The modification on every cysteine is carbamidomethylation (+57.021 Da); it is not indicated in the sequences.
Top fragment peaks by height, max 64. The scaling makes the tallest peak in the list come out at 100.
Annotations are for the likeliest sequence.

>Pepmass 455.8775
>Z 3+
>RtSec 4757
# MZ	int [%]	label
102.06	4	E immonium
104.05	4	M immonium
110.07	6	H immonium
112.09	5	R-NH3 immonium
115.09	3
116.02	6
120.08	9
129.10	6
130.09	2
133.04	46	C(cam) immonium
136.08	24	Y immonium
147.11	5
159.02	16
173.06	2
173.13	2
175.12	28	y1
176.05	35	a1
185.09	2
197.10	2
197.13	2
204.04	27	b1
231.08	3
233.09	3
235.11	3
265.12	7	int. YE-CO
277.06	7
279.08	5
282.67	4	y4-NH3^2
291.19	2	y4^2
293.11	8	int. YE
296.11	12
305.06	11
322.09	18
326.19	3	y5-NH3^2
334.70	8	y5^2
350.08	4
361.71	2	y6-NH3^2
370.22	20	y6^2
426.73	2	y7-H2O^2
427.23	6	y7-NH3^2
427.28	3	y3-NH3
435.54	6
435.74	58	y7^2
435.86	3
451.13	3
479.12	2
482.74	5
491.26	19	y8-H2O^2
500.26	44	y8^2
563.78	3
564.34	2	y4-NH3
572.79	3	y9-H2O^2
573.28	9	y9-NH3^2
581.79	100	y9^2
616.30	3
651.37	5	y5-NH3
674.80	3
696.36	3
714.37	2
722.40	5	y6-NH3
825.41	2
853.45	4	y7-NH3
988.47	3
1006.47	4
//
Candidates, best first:
1. [Carbamyl]-CYEMASHLRR (99%)
Modified residues: carbamylation on the N-terminus; Elemental formula: C55H88N20O17S2; Taxon: Homo sapiens; Neutral mass: 1364.611 Da

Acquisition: The sample was sourced from Homo sapiens. The digest was prepared with trypsin. The technique used to fragment the peptides was HCD.